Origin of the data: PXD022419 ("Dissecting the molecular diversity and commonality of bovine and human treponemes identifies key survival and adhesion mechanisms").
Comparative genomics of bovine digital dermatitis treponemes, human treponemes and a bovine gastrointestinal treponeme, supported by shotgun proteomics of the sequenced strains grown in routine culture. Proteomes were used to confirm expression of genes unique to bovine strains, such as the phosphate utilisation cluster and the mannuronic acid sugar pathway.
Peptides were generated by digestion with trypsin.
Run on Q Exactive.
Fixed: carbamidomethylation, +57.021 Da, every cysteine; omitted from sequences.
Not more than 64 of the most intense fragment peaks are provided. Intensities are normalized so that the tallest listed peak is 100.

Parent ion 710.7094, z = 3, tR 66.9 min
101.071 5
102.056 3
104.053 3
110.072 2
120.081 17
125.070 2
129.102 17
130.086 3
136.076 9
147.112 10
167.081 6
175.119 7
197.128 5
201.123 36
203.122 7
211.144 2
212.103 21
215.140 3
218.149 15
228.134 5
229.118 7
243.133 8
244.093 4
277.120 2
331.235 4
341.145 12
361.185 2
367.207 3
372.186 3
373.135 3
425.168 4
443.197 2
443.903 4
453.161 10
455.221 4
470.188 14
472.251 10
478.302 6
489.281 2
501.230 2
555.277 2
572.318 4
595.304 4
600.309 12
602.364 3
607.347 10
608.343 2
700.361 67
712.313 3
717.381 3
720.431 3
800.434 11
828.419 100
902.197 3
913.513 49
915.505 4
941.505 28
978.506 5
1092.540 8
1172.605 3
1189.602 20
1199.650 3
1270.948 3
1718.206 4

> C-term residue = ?
Lysine, symbol K.

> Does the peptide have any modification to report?
No reportable modification.

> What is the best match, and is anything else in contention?
DISRLDQIPNEEIEFLAK (0.99)

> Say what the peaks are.
b7 = 828.42, b6 = 700.36, a8 = 913.51, a2 = 201.12, b8 = 941.51, internal-PN = 212.10, y10 = 1189.60, Imm-F = 120.08, y1-H2O = 129.10, y2 = 218.15, internal-PNEE = 470.19, internal-PNE = 341.15, y5 = 607.35, y1 = 147.11, b4 = 472.25, internal-EI = 243.13, y9 = 1092.54, b2 = 229.12, y4 = 478.30, Imm-Q = 101.07, y8 = 978.51, internal-DQ = 244.09, y3 = 331.24, y10^2 = 595.30, b4-NH3 = 455.22, y1-NH3 = 130.09, y6 = 720.43, internal-EI-CO = 215.14, Imm-E = 102.06, internal-PNEEIE = 712.31, internal-NEE = 373.14, internal-EF = 277.12, internal-IP = 211.14

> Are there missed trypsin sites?
Total missed: 1 (after R4).

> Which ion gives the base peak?
m/z 828.419 = b7; the first 7 residues (DISRLDQ), charge 1+.

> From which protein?
Alpha amylase, catalytic domain protein (TPHV1_20117, A0A0B7GXD0, Treponema phagedenis), residues 326 to 343 (not unique: other genes encoding it, 1).